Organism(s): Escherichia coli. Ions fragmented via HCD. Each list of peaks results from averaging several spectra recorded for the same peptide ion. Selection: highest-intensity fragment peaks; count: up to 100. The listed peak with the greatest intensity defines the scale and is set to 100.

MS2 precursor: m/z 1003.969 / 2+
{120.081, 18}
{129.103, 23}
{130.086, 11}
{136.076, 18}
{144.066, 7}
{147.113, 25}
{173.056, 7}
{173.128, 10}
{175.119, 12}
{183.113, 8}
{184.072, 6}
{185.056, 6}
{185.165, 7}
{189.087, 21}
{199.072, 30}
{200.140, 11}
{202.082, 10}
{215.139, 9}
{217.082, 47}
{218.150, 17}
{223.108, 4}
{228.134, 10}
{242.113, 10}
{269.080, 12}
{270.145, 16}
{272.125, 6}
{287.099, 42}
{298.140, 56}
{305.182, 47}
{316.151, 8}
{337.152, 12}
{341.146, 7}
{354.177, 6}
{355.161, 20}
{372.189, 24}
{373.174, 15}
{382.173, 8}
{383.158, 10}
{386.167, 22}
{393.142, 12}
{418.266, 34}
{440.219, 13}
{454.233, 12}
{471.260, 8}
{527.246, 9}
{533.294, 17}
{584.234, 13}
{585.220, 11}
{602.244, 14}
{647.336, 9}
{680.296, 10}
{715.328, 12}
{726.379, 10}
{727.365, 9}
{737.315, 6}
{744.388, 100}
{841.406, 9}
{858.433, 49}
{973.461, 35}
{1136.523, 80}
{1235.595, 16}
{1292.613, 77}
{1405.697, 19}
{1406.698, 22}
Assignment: DTVGNN(deam)IGVYDNPNDLSAK - 0.55; DTVGN(deam)NIGVYDNPNDLSAK - 0.40
Positional isomers that this scan does not fully resolve.
Ion assignments (best match): 129.103 [y(1)-H2O]; 130.086 [y(1)-NH3]; 136.076 [immonium Y]; 147.113 [y(1)]; 189.087 [a(2)]; 199.072 [b(2)-H2O]; 200.140 [y(2)-H2O]; 217.082 [b(2)]; 218.150 [y(2)]; 287.099 [int(GNN(deam))]; 298.140 [b(3)-H2O]; 305.182 [y(3)]; 316.151 [b(3)]; 355.161 [b(4)-H2O]; 372.189 [int(TVGN)]; 373.174 [b(4)]; 386.167 [int(VGNN(deam))]; 393.142 [int(YDN)]; 418.266 [y(4)]; 440.219 [int(PNDL)]; 527.246 [int(PNDLS)]; 533.294 [y(5)]; 584.234 [b(6)-H2O]; 585.220 [b(6)-NH3]; 602.244 [b(6)]; 647.336 [y(6)]; 715.328 [b(7)]; 726.379 [y(7)-H2O]; 727.365 [y(7)-NH3]; 744.388 [y(7)]; 841.406 [y(8)-NH3]; 858.433 [y(8)]; 973.461 [y(9)]; 1136.523 [y(10)]; 1235.595 [y(11)]; 1292.613 [y(12)]; 1405.697 [y(13)]; 1406.698 [y(13) isotope]